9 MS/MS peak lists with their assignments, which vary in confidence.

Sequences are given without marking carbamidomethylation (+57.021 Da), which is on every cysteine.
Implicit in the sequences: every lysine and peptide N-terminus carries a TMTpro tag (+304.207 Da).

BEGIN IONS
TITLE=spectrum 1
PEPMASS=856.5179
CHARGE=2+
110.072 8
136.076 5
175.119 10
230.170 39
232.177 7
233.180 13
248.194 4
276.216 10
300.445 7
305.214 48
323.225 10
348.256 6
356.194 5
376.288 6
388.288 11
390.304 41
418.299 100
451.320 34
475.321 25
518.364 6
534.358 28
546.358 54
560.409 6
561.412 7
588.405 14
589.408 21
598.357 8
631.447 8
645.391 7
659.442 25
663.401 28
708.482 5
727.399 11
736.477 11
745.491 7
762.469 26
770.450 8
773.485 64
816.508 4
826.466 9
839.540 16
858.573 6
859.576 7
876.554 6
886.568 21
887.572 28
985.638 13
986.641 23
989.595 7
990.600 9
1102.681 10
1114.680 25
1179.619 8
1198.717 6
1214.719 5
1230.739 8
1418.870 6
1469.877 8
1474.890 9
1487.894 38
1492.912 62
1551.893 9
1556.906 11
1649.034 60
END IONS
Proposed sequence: LQLNIVEM[Oxidation]K (very strong)
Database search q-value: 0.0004; Precursor neutral mass: 1711.021 Da
Peak assignments: 305.21 (tag ion), 356.19 (internal QLN), 390.30 (a1), 418.30 (b1), 451.32 (y1), 518.36 (a2), 534.36 (y2-CH4SO), 546.36 (b2), 598.36 (y2), 631.45 (a3), 659.44 (b3), 663.40 (y3-CH4SO), 727.40 (y3), 745.49 (a4), 762.47 (y4-CH4SO), 773.49 (b4), 826.47 (y4), 858.57 (a5), 886.57 (b5), 985.64 (b6), 989.60 (y6-CH4SO), 990.60 (y6-CH4SO M+1), 1102.68 (y7-CH4SO), 1114.68 (b7), 1230.74 (y8-CH4SO)

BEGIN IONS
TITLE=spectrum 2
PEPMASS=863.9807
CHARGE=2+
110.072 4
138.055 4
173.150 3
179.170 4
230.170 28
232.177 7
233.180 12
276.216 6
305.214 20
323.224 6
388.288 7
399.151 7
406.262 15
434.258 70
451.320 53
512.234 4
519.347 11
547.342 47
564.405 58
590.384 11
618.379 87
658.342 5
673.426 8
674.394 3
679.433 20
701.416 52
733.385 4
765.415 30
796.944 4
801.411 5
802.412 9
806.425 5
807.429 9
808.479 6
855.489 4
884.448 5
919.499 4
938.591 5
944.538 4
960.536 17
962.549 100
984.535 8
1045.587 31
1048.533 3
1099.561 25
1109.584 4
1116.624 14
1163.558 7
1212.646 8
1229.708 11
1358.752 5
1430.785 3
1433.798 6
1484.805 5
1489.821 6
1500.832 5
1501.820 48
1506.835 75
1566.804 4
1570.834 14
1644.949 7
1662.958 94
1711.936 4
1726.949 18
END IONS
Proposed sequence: ELAM[Oxidation]PGEDLK (very strong)
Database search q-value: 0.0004; Precursor neutral mass: 1725.947 Da
Peak assignments: 305.21 (tag ion), 399.15 (internal PGED), 406.26 (a1), 434.26 (b1), 451.32 (y1), 512.23 (internal PGEDL), 519.35 (a2), 547.34 (b2), 564.41 (y2), 590.38 (a3), 618.38 (b3), 679.43 (y3), 701.42 (b4-CH4SO), 765.42 (b4), 808.48 (y4), 855.49 (b6-CH4SO), 944.54 (y6-H2O), 962.55 (y6), 984.54 (b7-CH4SO), 1045.59 (y7-CH4SO), 1048.53 (b7), 1099.56 (b8-CH4SO), 1109.58 (y7), 1116.62 (y8-CH4SO), 1163.56 (b8), 1212.65 (b9-CH4SO), 1229.71 (y9-CH4SO), 1726.95 (prec)

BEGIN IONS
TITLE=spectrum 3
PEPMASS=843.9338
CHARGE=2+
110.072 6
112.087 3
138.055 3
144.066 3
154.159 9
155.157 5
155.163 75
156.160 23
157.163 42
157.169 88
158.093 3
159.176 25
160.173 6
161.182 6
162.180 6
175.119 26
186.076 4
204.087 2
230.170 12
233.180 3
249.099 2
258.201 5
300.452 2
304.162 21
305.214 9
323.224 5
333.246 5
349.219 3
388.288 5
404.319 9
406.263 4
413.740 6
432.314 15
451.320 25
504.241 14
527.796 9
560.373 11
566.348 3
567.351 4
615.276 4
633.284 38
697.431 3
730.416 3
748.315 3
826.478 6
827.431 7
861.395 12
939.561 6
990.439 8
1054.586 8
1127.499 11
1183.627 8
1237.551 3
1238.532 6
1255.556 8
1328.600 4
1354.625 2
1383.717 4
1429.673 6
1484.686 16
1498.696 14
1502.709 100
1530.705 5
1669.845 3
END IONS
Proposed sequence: LQHELEEAEER (weak) / IQHELEEAEER (weak)
Mass alone cannot separate the I and L versions.
Precursor neutral mass: 1685.853 Da
Peak assignments (best match): 110.07 (imm. H), 112.09 (imm. R-NH3), 158.09 (y1-NH3), 175.12 (y1), 304.16 (y2), 305.21 (tag ion), 504.24 (y4), 527.80 (b6++), 615.28 (y5-H2O), 633.28 (y5), 1054.59 (b6), 1183.63 (b7), 1383.72 (b9)

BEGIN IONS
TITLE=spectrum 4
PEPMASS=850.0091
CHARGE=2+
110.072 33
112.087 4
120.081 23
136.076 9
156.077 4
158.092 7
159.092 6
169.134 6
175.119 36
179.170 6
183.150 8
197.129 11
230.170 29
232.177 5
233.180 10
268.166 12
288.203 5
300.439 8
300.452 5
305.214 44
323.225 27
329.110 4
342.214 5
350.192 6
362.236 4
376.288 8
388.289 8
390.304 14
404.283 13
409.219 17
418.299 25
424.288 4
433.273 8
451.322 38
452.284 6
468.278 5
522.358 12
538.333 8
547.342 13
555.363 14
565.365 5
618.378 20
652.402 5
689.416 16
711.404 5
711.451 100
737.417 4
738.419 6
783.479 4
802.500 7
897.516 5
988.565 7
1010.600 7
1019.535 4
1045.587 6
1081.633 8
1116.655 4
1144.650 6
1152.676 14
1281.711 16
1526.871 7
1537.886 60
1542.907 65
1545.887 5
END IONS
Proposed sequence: LEAALADGVPVALR (very strong)
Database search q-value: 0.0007; Precursor neutral mass: 1698.004 Da
Peak assignments: 112.09 (imm. R-NH3), 158.09 (y1-NH3), 175.12 (y1), 268.17 (internal PVA), 288.20 (y2), 305.21 (tag ion), 342.21 (y3-NH3), 390.30 (a1), 418.30 (b1), 538.33 (y5-NH3), 547.34 (b2), 555.36 (y5), 618.38 (b3), 689.42 (b4), 711.45 (y7), 802.50 (b5), 897.52 (y9), 988.57 (b7), 1010.60 (y10), 1045.59 (b8), 1081.63 (y11), 1116.66 (a9), 1144.65 (b9), 1152.68 (y12), 1281.71 (y13)

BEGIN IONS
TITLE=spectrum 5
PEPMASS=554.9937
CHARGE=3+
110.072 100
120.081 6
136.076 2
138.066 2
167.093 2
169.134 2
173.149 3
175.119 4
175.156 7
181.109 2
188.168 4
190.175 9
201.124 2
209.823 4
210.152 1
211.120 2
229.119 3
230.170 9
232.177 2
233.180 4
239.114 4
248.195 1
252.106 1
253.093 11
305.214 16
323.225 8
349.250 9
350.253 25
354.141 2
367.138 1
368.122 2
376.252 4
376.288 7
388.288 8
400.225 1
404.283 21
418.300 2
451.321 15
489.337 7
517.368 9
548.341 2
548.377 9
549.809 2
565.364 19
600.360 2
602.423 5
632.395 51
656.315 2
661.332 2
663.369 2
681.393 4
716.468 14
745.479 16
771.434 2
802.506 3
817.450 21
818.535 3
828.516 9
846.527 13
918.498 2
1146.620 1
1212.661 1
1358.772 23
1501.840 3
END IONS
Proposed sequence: VIDLTHDNK (very strong)
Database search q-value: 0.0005; Precursor neutral mass: 1661.959 Da
Peak assignments: 110.07 (imm. H), 201.12 (internal ID-CO), 211.12 (internal TH-CO), 229.12 (internal ID), 239.11 (internal TH), 253.09 (internal HD), 305.21 (tag ion), 354.14 (internal THD), 367.14 (internal HDN), 376.29 (a1), 400.23 (y4-H2O++), 404.28 (b1), 451.32 (y1), 517.37 (b2), 548.34 (y2-NH3), 549.81 (b7++), 565.36 (y2), 632.40 (b3), 663.37 (y3-NH3), 745.48 (b4), 817.45 (y4), 818.54 (a5), 828.52 (b5-H2O), 846.53 (b5), 918.50 (y5), 1146.62 (y7), 1212.66 (b8)

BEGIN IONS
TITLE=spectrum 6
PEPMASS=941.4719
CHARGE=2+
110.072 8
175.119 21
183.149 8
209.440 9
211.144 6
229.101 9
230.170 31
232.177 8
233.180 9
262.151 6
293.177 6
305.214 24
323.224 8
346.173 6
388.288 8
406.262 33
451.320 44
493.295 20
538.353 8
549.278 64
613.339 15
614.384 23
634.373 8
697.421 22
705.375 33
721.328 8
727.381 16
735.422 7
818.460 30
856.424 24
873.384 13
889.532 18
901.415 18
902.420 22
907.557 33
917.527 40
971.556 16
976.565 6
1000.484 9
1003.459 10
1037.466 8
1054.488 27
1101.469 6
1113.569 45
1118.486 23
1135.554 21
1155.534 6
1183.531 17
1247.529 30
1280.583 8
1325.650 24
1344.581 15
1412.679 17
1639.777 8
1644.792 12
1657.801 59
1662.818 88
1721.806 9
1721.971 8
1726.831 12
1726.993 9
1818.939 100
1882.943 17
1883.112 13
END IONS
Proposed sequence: TSPDLVPM[Oxidation]GDWTSR (very strong)
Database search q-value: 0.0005; Precursor neutral mass: 1880.929 Da
Peak assignments: 175.12 (y1), 262.15 (y2), 305.21 (tag ion), 346.17 (y3-NH3), 406.26 (b1), 493.30 (b2), 549.28 (y4), 705.38 (b4), 721.33 (y6), 818.46 (b5), 889.53 (a6), 901.42 (y8-CH4SO), 917.53 (b6), 1000.48 (y9-CH4SO), 1113.57 (y10-CH4SO), 1325.65 (y12-CH4SO), 1412.68 (y13-CH4SO)

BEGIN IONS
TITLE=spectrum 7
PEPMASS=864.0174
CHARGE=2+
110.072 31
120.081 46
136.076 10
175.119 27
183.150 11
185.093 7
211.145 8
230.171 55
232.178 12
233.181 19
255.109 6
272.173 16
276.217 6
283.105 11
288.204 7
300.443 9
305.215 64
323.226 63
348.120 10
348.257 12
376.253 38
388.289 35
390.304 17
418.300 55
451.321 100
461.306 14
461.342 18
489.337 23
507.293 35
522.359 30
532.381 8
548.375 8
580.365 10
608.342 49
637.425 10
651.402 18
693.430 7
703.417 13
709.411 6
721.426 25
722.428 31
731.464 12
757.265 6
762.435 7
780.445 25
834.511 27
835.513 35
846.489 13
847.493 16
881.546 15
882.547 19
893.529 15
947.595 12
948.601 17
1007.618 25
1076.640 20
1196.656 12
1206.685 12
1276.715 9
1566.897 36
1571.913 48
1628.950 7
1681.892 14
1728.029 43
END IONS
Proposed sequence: AMTILLEEAK (very strong)
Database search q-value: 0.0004; Precursor neutral mass: 1726.020 Da
Peak assignments: 305.22 (tag ion), 348.26 (a1), 376.25 (b1), 451.32 (y1), 507.29 (b2), 522.36 (y2), 608.34 (b3), 651.40 (y3), 693.43 (a4), 703.42 (b4-H2O), 721.43 (b4), 762.44 (y4-H2O), 780.45 (y4), 834.51 (b5), 893.53 (y5), 947.60 (b6), 1076.64 (b7), 1276.72 (b9)

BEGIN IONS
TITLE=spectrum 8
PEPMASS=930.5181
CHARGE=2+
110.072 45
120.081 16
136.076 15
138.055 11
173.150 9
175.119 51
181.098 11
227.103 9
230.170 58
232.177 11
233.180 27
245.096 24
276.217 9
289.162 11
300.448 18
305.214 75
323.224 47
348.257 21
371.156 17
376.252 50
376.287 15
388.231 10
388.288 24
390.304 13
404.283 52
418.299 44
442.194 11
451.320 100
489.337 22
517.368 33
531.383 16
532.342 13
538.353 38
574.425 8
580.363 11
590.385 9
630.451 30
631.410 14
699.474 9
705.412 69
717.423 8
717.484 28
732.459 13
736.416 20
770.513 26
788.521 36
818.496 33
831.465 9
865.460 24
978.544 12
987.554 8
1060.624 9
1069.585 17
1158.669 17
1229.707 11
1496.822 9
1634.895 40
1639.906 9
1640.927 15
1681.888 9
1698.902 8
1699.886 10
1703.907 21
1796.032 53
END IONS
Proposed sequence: AITDIIEM[Oxidation]DSK (very strong)
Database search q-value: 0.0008; Precursor neutral mass: 1859.022 Da
Peak assignments: 305.21 (tag ion), 348.26 (a1), 376.25 (b1), 451.32 (y1), 489.34 (b2), 538.35 (y2), 590.39 (b3), 705.41 (b4), 736.42 (y4-CH4SO), 818.50 (b5), 865.46 (y5-CH4SO), 978.54 (y6-CH4SO), 1060.62 (b7)

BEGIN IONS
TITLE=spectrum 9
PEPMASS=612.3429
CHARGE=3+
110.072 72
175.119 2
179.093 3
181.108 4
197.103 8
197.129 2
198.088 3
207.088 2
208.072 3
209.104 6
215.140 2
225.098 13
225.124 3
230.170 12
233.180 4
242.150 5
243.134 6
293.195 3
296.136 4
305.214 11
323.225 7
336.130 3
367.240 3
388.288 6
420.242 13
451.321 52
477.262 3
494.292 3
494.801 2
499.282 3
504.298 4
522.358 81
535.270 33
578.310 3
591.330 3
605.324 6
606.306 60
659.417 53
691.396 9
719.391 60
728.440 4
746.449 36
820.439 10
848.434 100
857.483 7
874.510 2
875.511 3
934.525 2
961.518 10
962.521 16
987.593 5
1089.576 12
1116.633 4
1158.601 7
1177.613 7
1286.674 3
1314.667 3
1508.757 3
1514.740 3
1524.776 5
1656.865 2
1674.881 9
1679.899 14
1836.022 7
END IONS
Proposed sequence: DDALELQSHAK (very strong)
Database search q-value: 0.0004; Precursor neutral mass: 1834.007 Da
Peak assignments: 110.07 (imm. H), 181.11 (internal HA-CO), 197.10 (internal SH-CO), 207.09 (internal SH-H2O), 209.10 (internal HA), 215.14 (internal LE-CO), 225.10 (internal SH), 225.12 (internal LE-H2O), 242.15 (internal LQ), 243.13 (internal LE), 296.14 (internal SHA), 305.21 (tag ion), 420.24 (b1), 451.32 (y1), 522.36 (y2), 535.27 (b2), 578.31 (a3), 606.31 (b3), 659.42 (y3), 691.40 (a4), 719.39 (b4), 728.44 (y4-H2O), 746.45 (y4), 820.44 (a5), 848.43 (b5), 857.48 (y5-NH3), 874.51 (y5), 961.52 (b6), 987.59 (y6), 1089.58 (b7), 1116.63 (y7), 1158.60 (b8-H2O)

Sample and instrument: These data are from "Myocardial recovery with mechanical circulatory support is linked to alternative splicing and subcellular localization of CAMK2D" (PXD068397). The sample comes from Homo sapiens. Enzymatic digestion was performed using trypsin. The mass spectrometer was Q Exactive HF-X. Fragment m/z values are singly charged equivalents where a charge could be assigned, and as recorded otherwise.